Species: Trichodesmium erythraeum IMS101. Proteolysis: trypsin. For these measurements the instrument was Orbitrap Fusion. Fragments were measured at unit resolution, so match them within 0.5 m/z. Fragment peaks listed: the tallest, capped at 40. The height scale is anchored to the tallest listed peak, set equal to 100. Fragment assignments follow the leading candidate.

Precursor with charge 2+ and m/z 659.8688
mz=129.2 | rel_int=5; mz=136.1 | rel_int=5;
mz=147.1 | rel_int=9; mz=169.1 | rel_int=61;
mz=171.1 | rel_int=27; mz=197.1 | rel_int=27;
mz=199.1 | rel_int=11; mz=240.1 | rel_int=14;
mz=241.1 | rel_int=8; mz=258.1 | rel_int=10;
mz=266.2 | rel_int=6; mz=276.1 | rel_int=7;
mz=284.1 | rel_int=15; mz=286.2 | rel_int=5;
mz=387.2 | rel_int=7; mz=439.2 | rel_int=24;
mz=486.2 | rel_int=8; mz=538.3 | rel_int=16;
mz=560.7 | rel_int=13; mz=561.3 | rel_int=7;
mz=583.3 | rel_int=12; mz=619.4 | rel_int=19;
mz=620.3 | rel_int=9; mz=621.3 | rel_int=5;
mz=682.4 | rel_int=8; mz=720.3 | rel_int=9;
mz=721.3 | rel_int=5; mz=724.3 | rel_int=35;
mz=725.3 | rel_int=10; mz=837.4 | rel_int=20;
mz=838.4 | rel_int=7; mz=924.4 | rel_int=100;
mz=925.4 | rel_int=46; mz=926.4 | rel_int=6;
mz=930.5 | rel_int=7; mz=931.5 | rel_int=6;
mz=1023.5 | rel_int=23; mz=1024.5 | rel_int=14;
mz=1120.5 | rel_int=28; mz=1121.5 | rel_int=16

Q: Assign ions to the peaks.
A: 147.1 [y1], 276.1 [y2], 439.2 [y3], 538.3 [y4], 724.3 [y6], 837.4 [y7], 924.4 [y8], 1023.5 [y9], 1120.5 [y10], 560.7 [y10^2], 199.1 [b2], 129.2 [y1-18], 258.1 [y2-18], 171.1 [a2], 136.1 [Y immonium], 725.3 [y6+i], 838.4 [y7+i], 925.4 [y8+i], 1024.5 [y9+i], 1121.5 [y10+i]

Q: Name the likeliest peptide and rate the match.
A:
- VVPVSLGEVYEK | confident, 99%

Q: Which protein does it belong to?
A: Tic22-like (Tery_1641, Q115A9), residues 101 to 112.

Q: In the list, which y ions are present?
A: y1, y2, y3, y4, y6, y7, y8, y9 and y10.